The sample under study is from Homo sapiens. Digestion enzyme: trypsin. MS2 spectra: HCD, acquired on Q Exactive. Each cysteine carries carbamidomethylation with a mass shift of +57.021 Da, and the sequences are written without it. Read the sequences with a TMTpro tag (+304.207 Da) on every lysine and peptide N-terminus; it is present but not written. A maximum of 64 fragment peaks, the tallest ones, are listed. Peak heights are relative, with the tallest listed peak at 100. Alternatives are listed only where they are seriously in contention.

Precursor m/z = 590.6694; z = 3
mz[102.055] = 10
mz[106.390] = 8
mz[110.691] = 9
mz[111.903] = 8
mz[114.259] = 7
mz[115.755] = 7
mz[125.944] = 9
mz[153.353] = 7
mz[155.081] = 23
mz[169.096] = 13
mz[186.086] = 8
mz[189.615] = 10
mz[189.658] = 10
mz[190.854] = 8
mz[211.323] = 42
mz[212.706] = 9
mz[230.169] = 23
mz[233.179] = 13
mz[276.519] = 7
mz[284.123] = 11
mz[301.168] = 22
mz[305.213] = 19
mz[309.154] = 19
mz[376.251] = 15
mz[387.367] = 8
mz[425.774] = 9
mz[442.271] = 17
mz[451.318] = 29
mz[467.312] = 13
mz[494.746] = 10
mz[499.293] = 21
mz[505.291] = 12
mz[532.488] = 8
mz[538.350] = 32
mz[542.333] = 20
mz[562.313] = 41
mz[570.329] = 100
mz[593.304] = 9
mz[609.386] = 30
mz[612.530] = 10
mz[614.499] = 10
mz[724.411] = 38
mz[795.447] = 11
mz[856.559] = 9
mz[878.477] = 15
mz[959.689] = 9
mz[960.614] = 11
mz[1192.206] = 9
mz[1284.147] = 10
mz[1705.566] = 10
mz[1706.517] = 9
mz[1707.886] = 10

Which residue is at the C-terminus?
K (lysine).

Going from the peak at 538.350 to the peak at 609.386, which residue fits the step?
The gap is 71.036, which matches alanine (A), residue mass 71.037.

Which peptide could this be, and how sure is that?
1. HGAPGPGPADASK - 90%

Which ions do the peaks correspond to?
- y(1), 451.318
- y(2), 538.350
- y(3), 609.386
- y(5), 795.447
- b(1), 442.271
- b(2), 499.293
- b(3), 570.329
- b(7), 878.477
- a(3), 542.333
- PAD internal, 284.123
- PGPG internal, 309.154
- cleaved tag, 305.213